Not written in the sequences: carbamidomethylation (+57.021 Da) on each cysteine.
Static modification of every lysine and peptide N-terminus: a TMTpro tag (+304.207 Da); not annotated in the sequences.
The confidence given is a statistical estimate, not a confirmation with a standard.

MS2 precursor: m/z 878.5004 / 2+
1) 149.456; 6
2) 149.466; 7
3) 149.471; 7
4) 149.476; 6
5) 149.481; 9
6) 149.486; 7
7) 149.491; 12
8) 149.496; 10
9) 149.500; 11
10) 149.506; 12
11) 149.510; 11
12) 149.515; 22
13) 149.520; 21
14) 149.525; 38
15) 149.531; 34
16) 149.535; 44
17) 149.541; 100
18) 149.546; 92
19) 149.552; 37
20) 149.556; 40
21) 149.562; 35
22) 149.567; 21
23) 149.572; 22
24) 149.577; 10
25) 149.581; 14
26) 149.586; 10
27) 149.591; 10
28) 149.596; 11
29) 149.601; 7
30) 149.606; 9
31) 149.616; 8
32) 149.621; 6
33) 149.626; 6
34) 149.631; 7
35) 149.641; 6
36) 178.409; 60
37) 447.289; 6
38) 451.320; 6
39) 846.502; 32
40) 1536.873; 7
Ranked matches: unidentified

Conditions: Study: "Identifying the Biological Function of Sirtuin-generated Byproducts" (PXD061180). Material from Homo sapiens was analysed. Recorded for this sample: strain: HCT116; material: cell lysate; extract: soluble fraction after 48-58 °C heat gradient; multiplexed treatments: water control, O-acetyl-ADP-ribose, ADP-ribose, nicotinamide, NAD, AMP (1 mM each). Enzyme: trypsin. Measured on Orbitrap Fusion Lumos (HCD).